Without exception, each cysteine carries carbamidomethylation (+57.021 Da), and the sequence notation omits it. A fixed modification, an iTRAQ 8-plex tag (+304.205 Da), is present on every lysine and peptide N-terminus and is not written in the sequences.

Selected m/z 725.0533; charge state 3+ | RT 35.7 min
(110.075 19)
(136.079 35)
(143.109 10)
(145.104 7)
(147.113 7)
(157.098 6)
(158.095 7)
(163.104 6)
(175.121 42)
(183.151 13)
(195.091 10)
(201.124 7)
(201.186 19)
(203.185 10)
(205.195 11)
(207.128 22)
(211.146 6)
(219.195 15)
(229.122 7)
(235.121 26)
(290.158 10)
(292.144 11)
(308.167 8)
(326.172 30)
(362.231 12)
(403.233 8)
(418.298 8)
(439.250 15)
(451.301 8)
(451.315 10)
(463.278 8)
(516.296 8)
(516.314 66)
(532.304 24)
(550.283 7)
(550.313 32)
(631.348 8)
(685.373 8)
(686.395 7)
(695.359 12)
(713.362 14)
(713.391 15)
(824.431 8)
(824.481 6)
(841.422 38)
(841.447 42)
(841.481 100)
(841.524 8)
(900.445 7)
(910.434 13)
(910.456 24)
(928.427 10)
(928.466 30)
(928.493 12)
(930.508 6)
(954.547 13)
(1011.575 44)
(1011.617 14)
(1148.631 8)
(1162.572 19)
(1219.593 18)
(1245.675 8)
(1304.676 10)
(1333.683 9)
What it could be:
  GTSYQSPHGIPIDLLDR (confidence 99%)
Elemental formula: C89[13C]7H153N26[15N]O30; Calculated mass: 2172.1482 Da; Precursor error: -4.7 ppm; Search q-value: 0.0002; Organism: Felis catus; Observed mass: 2172.138 Da
Labelled peaks: y1-NH3 158.095 | y1 175.121 | internal PID 326.172 | b1 362.231 | y3 403.233 | b2 463.278 | y4 516.314 | b3-H2O 532.304 | b3 550.313 | y5 631.348 | b4-H2O 695.359 | b4 713.391 | b5 841.447 | y7 841.481 | b6-H2O 910.456 | b6 928.466 | y8 954.547 | y9 1011.575 | y10 1148.631 | b8 1162.572 | b9 1219.593 | y11 1245.675

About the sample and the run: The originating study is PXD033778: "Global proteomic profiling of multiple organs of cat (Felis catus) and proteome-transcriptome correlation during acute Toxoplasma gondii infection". This sample is of Felis catus origin. The sample: time: 7 days post-infection. Protease: trypsin. The data come from TripleTOF 5600.